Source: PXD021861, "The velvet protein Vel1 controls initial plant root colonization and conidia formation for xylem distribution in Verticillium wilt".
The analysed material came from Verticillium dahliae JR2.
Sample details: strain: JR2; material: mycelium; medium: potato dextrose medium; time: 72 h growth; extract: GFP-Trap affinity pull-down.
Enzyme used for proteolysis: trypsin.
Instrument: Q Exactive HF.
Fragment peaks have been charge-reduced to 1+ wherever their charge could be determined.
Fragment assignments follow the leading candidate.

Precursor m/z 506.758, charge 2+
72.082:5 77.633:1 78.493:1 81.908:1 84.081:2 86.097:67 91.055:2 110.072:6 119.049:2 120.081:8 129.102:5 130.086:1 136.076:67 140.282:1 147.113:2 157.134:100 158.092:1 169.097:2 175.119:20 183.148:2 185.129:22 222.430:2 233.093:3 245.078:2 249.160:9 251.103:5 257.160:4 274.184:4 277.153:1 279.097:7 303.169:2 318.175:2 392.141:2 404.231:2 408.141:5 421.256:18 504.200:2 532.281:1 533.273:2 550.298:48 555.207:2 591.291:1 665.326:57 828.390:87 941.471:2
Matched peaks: 175.119 y1; 274.184 y2; 421.256 y3; 550.298 y4; 665.326 y5; 828.390 y6; 941.471 y7; 185.129 b2; 158.092 y1-17; 257.160 y2-17; 404.231 y3-17; 533.273 y4-17; 157.134 a2; 245.078 internal-DE; 249.160 internal-LY-28; 251.103 internal-YD-28; 277.153 internal-LY; 279.097 internal-YD; 408.141 internal-YDE; 555.207 internal-YDEF; 72.082 Imm-V; 86.097 Imm-L/I; 120.081 Imm-F; 136.076 Imm-Y
Candidate sequences: {"ALYDEFVR": 0.99}
Modified residues: none; Calculated mass: 1011.5025 Da; Explained intensity: 93%; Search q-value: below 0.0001; Protein match: Succinate--CoA ligase [ADP-forming] subunit alpha, mitochondrial (BJF96_g9706, A0A2J8DGA1); Species: Verticillium dahliae; Precursor neutral mass: 1011.501 Da; Order taken from the database: none